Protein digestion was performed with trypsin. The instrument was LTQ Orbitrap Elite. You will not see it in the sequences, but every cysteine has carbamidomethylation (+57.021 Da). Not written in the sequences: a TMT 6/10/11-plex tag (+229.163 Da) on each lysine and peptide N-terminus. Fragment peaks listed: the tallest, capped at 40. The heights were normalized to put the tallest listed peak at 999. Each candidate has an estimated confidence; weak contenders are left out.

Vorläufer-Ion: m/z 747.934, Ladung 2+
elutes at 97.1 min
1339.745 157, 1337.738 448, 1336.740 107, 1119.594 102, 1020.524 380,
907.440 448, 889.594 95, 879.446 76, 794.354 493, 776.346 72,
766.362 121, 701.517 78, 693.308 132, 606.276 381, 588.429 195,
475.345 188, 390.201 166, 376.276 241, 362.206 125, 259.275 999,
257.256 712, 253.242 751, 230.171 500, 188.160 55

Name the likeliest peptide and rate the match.
CTDSTIIVK, 0.99

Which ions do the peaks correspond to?
230.171: whole tag; 362.206: a1; 376.276: y1; 390.201: b1; 475.345: y2; 588.429: y3; 606.276: b3; 693.308: b4; 701.517: y4; 766.362: a5; 776.346: b5-18; 794.354: b5; 879.446: a6; 889.594: y6; 907.440: b6; 1020.524: b7; 1119.594: b8

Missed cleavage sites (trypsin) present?
Zero.

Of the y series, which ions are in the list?
y1, y2, y3, y4 and y6.

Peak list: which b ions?
b1, b3, b4, b5, b6, b7 and b8.

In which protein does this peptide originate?
Adenylyl cyclase-associated protein (MGAL_10B040903, A0A8B6D2D4), residues 270 to 278.